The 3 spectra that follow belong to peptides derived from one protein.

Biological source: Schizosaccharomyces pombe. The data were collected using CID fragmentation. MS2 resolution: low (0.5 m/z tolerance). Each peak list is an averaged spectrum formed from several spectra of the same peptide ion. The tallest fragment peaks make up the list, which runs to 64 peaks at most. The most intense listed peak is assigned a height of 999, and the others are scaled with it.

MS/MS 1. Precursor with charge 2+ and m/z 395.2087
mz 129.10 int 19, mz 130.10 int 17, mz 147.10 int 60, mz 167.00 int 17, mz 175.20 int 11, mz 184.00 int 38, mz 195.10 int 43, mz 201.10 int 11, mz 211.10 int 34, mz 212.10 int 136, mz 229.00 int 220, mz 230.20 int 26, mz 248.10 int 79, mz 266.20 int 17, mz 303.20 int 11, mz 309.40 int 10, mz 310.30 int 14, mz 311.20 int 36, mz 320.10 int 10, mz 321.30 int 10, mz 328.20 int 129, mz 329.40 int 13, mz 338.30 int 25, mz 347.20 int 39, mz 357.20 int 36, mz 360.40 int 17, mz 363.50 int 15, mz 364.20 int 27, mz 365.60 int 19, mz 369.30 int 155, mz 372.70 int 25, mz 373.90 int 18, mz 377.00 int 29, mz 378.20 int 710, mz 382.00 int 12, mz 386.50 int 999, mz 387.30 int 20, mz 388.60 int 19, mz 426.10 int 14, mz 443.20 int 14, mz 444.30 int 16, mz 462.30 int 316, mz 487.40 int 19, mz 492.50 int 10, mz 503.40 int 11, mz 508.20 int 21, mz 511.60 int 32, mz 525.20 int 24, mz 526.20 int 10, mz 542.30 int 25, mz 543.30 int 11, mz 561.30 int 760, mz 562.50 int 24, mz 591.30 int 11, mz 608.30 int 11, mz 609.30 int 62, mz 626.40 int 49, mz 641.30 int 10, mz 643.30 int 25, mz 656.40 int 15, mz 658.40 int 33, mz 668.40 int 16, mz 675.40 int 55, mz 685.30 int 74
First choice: NNVDVTK (confidence 99%)
Peak identities:
mz 129.10 int 19 ion unassigned, mz 130.10 int 17 ion unassigned, mz 147.10 int 60 ion y1, mz 167.00 int 17 ion unassigned, mz 175.20 int 11 ion unassigned, mz 184.00 int 38 ion unassigned, mz 195.10 int 43 ion unassigned, mz 201.10 int 11 ion unassigned, mz 211.10 int 34 ion b2-18, mz 212.10 int 136 ion b2-17, mz 229.00 int 220 ion b2, mz 230.20 int 26 ion unassigned, mz 248.10 int 79 ion y2, mz 266.20 int 17 ion unassigned, mz 303.20 int 11 ion unassigned, mz 309.40 int 10 ion unassigned, mz 310.30 int 14 ion unassigned, mz 311.20 int 36 ion b3-17, mz 320.10 int 10 ion unassigned, mz 321.30 int 10 ion unassigned, mz 328.20 int 129 ion b3, mz 329.40 int 13 ion unassigned, mz 338.30 int 25 ion y6^2, mz 347.20 int 39 ion y3, mz 357.20 int 36 ion unassigned, mz 360.40 int 17 ion unassigned, mz 363.50 int 15 ion unassigned, mz 364.20 int 27 ion unassigned, mz 365.60 int 19 ion unassigned, mz 369.30 int 155 ion unassigned, mz 372.70 int 25 ion unassigned, mz 373.90 int 18 ion unassigned, mz 377.00 int 29 ion unassigned, mz 378.20 int 710 ion unassigned, mz 382.00 int 12 ion unassigned, mz 386.50 int 999 ion prec-18^2, mz 387.30 int 20 ion unassigned, mz 388.60 int 19 ion unassigned, mz 426.10 int 14 ion unassigned, mz 443.20 int 14 ion unassigned, mz 444.30 int 16 ion unassigned, mz 462.30 int 316 ion y4, mz 487.40 int 19 ion unassigned, mz 492.50 int 10 ion unassigned, mz 503.40 int 11 ion unassigned, mz 508.20 int 21 ion unassigned, mz 511.60 int 32 ion unassigned, mz 525.20 int 24 ion b5-17, mz 526.20 int 10 ion b5-17+i, mz 542.30 int 25 ion b5, mz 543.30 int 11 ion unassigned, mz 561.30 int 760 ion y5, mz 562.50 int 24 ion unassigned, mz 591.30 int 11 ion unassigned, mz 608.30 int 11 ion unassigned, mz 609.30 int 62 ion unassigned, mz 626.40 int 49 ion unassigned, mz 641.30 int 10 ion unassigned, mz 643.30 int 25 ion b6, mz 656.40 int 15 ion unassigned, mz 658.40 int 33 ion y6-17, mz 668.40 int 16 ion unassigned, mz 675.40 int 55 ion y6, mz 685.30 int 74 ion unassigned

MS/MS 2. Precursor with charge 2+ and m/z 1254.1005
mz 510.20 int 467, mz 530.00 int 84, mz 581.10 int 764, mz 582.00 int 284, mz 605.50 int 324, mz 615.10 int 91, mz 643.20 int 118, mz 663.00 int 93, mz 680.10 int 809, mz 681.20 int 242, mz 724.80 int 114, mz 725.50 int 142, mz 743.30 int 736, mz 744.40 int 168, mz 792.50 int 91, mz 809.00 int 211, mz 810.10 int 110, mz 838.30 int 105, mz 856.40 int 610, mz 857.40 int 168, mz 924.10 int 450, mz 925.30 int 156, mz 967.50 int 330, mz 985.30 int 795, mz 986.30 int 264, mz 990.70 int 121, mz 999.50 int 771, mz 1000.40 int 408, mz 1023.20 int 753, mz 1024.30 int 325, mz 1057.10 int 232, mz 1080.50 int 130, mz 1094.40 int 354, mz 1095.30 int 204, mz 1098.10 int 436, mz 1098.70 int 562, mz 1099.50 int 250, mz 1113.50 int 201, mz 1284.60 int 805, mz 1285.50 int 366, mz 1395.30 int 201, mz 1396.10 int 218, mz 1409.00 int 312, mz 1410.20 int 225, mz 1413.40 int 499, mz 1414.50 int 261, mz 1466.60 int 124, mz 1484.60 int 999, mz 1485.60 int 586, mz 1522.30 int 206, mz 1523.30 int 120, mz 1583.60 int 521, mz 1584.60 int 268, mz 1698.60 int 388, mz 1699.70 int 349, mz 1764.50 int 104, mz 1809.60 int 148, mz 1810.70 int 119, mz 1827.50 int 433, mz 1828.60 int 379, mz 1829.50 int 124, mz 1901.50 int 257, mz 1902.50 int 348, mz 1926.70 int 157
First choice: Q(pyro)AVLDAVEDVAEWLEIHGEDASK (confidence 99%)
Peak identities:
mz 510.20 int 467 ion b5, mz 530.00 int 84 ion unassigned, mz 581.10 int 764 ion b6, mz 582.00 int 284 ion b6+i, mz 605.50 int 324 ion unassigned, mz 615.10 int 91 ion unassigned, mz 643.20 int 118 ion y11^2, mz 663.00 int 93 ion b7-17, mz 680.10 int 809 ion b7, mz 681.20 int 242 ion b7+i, mz 724.80 int 114 ion unassigned, mz 725.50 int 142 ion unassigned, mz 743.30 int 736 ion y7, mz 744.40 int 168 ion y7+i, mz 792.50 int 91 ion y14^2, mz 809.00 int 211 ion b8, mz 810.10 int 110 ion b8+i, mz 838.30 int 105 ion y8-18, mz 856.40 int 610 ion y8, mz 857.40 int 168 ion y8+i, mz 924.10 int 450 ion b9, mz 925.30 int 156 ion unassigned, mz 967.50 int 330 ion unassigned, mz 985.30 int 795 ion y9, mz 986.30 int 264 ion y9+i, mz 990.70 int 121 ion unassigned, mz 999.50 int 771 ion y18^2, mz 1000.40 int 408 ion unassigned, mz 1023.20 int 753 ion b10, mz 1024.30 int 325 ion b10+i, mz 1057.10 int 232 ion y19^2, mz 1080.50 int 130 ion y10-18, mz 1094.40 int 354 ion b11, mz 1095.30 int 204 ion b11+i, mz 1098.10 int 436 ion y10, mz 1098.70 int 562 ion unassigned, mz 1099.50 int 250 ion unassigned, mz 1113.50 int 201 ion y20^2, mz 1284.60 int 805 ion y11, mz 1285.50 int 366 ion y11+i, mz 1395.30 int 201 ion unassigned, mz 1396.10 int 218 ion unassigned, mz 1409.00 int 312 ion unassigned, mz 1410.20 int 225 ion unassigned, mz 1413.40 int 499 ion y12, mz 1414.50 int 261 ion y12+i, mz 1466.60 int 124 ion y13-18, mz 1484.60 int 999 ion y13, mz 1485.60 int 586 ion y13+i, mz 1522.30 int 206 ion unassigned, mz 1523.30 int 120 ion unassigned, mz 1583.60 int 521 ion y14, mz 1584.60 int 268 ion y14+i, mz 1698.60 int 388 ion y15, mz 1699.70 int 349 ion y15+i, mz 1764.50 int 104 ion b16, mz 1809.60 int 148 ion y16-18, mz 1810.70 int 119 ion y16-18+i, mz 1827.50 int 433 ion y16, mz 1828.60 int 379 ion y16+i, mz 1829.50 int 124 ion unassigned, mz 1901.50 int 257 ion unassigned, mz 1902.50 int 348 ion unassigned, mz 1926.70 int 157 ion y17

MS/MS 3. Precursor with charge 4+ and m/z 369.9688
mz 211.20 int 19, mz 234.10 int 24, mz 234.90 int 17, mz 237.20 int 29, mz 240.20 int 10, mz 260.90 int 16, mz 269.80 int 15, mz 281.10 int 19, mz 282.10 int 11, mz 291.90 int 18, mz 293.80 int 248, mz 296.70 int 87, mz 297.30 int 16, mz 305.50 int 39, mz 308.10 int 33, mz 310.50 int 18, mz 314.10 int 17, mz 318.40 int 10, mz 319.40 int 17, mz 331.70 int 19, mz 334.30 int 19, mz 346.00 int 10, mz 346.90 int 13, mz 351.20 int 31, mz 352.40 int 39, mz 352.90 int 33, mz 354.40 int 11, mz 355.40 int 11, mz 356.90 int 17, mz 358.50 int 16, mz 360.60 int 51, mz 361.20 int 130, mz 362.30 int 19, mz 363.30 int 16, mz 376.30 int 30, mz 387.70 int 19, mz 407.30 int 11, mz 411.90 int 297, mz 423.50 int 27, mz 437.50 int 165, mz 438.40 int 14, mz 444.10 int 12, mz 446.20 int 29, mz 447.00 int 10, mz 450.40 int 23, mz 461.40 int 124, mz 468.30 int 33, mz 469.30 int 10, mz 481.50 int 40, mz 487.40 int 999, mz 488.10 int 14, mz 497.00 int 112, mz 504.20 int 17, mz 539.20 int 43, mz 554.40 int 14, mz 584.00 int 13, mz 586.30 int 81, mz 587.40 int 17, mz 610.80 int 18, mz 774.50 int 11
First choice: QKLDAVVHPITQK (confidence 99%)
Peak identities:
mz 211.20 int 19 ion unassigned, mz 234.10 int 24 ion unassigned, mz 234.90 int 17 ion unassigned, mz 237.20 int 29 ion unassigned, mz 240.20 int 10 ion unassigned, mz 260.90 int 16 ion unassigned, mz 269.80 int 15 ion unassigned, mz 281.10 int 19 ion unassigned, mz 282.10 int 11 ion unassigned, mz 291.90 int 18 ion unassigned, mz 293.80 int 248 ion y5^2, mz 296.70 int 87 ion unassigned, mz 297.30 int 16 ion unassigned, mz 305.50 int 39 ion unassigned, mz 308.10 int 33 ion y8^3, mz 310.50 int 18 ion unassigned, mz 314.10 int 17 ion unassigned, mz 318.40 int 10 ion unassigned, mz 319.40 int 17 ion unassigned, mz 331.70 int 19 ion unassigned, mz 334.30 int 19 ion unassigned, mz 346.00 int 10 ion unassigned, mz 346.90 int 13 ion unassigned, mz 351.20 int 31 ion unassigned, mz 352.40 int 39 ion unassigned, mz 352.90 int 33 ion unassigned, mz 354.40 int 11 ion unassigned, mz 355.40 int 11 ion unassigned, mz 356.90 int 17 ion unassigned, mz 358.50 int 16 ion unassigned, mz 360.60 int 51 ion unassigned, mz 361.20 int 130 ion unassigned, mz 362.30 int 19 ion unassigned, mz 363.30 int 16 ion unassigned, mz 376.30 int 30 ion y3, mz 387.70 int 19 ion unassigned, mz 407.30 int 11 ion unassigned, mz 411.90 int 297 ion y7^2, mz 423.50 int 27 ion unassigned, mz 437.50 int 165 ion b8-18^2, mz 438.40 int 14 ion unassigned, mz 444.10 int 12 ion unassigned, mz 446.20 int 29 ion b8^2, mz 447.00 int 10 ion unassigned, mz 450.40 int 23 ion y12^3, mz 461.40 int 124 ion y8^2, mz 468.30 int 33 ion b4-17, mz 469.30 int 10 ion b4-17+i, mz 481.50 int 40 ion unassigned, mz 487.40 int 999 ion unassigned, mz 488.10 int 14 ion unassigned, mz 497.00 int 112 ion y9^2, mz 504.20 int 17 ion unassigned, mz 539.20 int 43 ion b5-17, mz 554.40 int 14 ion unassigned, mz 584.00 int 13 ion unassigned, mz 586.30 int 81 ion y5, mz 587.40 int 17 ion y5+i, mz 610.80 int 18 ion unassigned, mz 774.50 int 11 ion unassigned

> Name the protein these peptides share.
Endoplasmic reticulum chaperone BiP (bip1, P36604).

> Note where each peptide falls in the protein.
NNVDVTK (279-285), QAVLDAVEDVAEWLEIHGEDASK (597-619), QKLDAVVHPITQK (627-639).

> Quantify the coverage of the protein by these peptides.
43/663 residues (6%).